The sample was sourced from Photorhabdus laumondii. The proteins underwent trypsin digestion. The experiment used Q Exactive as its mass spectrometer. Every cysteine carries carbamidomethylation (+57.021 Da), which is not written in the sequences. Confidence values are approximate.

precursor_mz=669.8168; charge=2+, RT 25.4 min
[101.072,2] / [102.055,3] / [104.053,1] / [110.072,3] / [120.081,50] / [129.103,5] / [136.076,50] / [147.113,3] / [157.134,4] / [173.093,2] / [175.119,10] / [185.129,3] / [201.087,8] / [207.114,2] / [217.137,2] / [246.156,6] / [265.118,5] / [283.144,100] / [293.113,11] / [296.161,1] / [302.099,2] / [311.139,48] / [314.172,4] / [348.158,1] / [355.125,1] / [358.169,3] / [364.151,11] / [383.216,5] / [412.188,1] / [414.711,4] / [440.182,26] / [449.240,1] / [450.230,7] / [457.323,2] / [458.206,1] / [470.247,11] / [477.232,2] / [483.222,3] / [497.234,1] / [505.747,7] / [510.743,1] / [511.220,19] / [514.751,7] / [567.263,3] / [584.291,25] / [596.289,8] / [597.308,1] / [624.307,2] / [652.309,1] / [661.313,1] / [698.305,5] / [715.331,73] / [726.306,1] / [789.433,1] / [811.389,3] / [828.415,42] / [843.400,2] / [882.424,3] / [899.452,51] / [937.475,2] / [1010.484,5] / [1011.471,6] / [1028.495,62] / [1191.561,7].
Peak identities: 283.144 -> a2, 715.331 -> y6, 1028.495 -> y9, 899.452 -> y8, 120.081 -> immonium F, 136.076 -> immonium Y, 311.139 -> b2, 828.415 -> y7, 440.182 -> b3, 584.291 -> y5, 511.220 -> b4, 364.151 -> internal YEA, 293.113 -> internal YE, 470.247 -> y4, 175.119 -> y1, 201.087 -> internal EA, 596.289 -> y10++, 1191.561 -> y10, 505.747 -> y9-H2O++, 450.230 -> y8++, 514.751 -> y9++, 246.156 -> y2, 1011.471 -> y9-NH3, 383.216 -> y3, 1010.484 -> y9-H2O, 265.118 -> internal YE-CO, 698.305 -> y6-NH3, 414.711 -> y7++, 157.134 -> internal AI-CO, 314.172 -> internal EAI, 110.072 -> immonium H, 882.424 -> y8-NH3, 358.169 -> y6++, 483.222 -> a4, 185.129 -> internal AI, 102.055 -> immonium E, 567.263 -> y5-NH3, 811.389 -> y7-NH3, 624.307 -> b5, 477.232 -> internal YEAI, 173.093 -> internal EA-CO, 412.188 -> a3, 104.053 -> immonium M, 296.161 -> internal EAI-H2O
Interpretation: FYEAIMNSHAR
Est. probability: 0.99
Modifications: none
Chemical formula: C59H87N17O17S
Calculated monoisotopic mass: 1337.6187 Da
Explained intensity: 95%
Bond coverage: 10 of 10
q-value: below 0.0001
Protein match: Ribonuclease R (rnr, A0A6L9JSF0)
Position in protein: 370-380
Species: Photorhabdus laumondii
Precursor neutral mass: 1337.619 Da